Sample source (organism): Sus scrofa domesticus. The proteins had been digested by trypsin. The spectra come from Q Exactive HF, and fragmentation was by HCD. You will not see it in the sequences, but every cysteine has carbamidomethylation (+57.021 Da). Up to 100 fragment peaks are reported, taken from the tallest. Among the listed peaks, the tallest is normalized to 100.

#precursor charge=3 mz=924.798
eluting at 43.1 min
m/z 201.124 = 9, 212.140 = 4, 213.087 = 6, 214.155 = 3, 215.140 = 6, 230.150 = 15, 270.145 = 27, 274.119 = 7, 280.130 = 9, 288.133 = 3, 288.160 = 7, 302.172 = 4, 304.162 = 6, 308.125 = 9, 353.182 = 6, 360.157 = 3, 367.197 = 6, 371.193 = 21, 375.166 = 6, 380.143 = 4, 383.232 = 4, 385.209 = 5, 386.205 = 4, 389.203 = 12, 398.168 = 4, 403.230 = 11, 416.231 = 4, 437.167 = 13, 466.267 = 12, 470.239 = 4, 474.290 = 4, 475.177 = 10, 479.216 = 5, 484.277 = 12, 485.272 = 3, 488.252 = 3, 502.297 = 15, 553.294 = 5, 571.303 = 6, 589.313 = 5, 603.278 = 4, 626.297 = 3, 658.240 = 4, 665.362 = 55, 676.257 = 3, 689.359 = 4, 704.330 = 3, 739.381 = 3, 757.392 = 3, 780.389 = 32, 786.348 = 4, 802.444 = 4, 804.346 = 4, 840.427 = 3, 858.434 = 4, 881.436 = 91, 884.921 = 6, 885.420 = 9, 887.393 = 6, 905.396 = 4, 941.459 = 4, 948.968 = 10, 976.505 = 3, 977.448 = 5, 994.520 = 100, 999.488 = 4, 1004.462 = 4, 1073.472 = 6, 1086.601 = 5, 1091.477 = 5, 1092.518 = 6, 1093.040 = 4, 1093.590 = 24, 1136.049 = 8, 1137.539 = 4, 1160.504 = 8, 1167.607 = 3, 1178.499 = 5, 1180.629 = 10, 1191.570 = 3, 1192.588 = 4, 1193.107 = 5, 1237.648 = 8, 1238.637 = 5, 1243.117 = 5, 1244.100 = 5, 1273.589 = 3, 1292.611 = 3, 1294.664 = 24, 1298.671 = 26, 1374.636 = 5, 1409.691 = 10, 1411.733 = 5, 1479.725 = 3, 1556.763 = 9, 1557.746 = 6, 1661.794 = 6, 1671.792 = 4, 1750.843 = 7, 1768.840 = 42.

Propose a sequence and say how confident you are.
TSVTLSWTKPDFDGGSVITDYVVER
Estimated confidence: 0.99

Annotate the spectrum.
VT internal	201.124
TK-H2O internal	212.140
PD internal	213.087
TL internal	215.140
TK internal	230.150
b(3)-H2O	270.145
SW internal	274.119
WT internal	288.133
b(3)	288.160
TLS internal	302.172
y(2)	304.162
PDF internal	360.157
b(4)-H2O	371.193
SWT internal	375.166
TDY internal	380.143
y(3)-NH3	386.205
b(4)	389.203
y(3)	403.230
WTK internal	416.231
TDYV internal	479.216
b(5)-H2O	484.277
y(4)-NH3	485.272
TLSW internal	488.252
b(6)-H2O	571.303
b(6)	589.313
y(5)	665.362
b(7)-H2O	757.392
y(6)	780.389
b(8)-H2O	858.434
y(7)	881.436
y(16)++	884.921
y(16)++ 13C	885.420
y(17)++	948.968
y(8)-H2O	976.505
y(8)	994.520
y(18)++	999.488
y(9)	1093.590
b(21)++	1136.049
y(10)	1180.629
y(21)++	1192.588
y(11)	1237.648
y(22)++	1243.117
y(12)	1294.664
y(13)	1409.691
y(14)	1556.763
b(16)-H2O	1661.794
y(15)	1671.792
y(16)-H2O	1750.843
y(16)	1768.840

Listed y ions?
y2, y3, y5, y6, y7, y8, y9, y10, y11, y12, y13, y14, y15, y16, y17, y18, y21 and y22.